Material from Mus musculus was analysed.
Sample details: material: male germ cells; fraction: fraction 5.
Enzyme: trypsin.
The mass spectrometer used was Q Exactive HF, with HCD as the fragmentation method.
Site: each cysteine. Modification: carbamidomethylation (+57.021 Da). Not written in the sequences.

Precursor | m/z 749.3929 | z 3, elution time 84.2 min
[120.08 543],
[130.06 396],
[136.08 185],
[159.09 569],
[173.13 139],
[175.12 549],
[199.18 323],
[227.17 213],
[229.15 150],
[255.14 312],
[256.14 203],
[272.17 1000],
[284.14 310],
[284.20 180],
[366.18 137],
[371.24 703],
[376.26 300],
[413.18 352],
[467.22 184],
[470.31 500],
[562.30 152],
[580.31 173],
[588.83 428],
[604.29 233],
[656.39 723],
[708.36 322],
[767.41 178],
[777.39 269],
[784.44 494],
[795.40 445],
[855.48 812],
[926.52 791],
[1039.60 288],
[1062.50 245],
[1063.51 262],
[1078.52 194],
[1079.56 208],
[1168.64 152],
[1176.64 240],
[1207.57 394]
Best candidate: LDHTLQSPWEIAAQWVVPR
Assignment confidence: confident
Calculated mass: 2245.1644 Da
Matched intensity: 71%
Bond coverage: 14 of 18
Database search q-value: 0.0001
Species: Mus musculus
Precursor neutral mass: 2245.157 Da
Annotated peaks:
immonium W 159.09
y1 175.12
y2-17 255.14
int PW-28 256.14
y2 272.17
int PW 284.14
b3 366.18
y3 371.24
int PWE 413.18
b4 467.22
y4 470.31
b5-18 562.30
b10(2+) 604.29
y5 656.39
b6 708.36
b7-18 777.39
y6 784.44
b7 795.40
y7 855.48
y8 926.52
y9 1039.60
b9 1078.52
y10 1168.64
b10 1207.57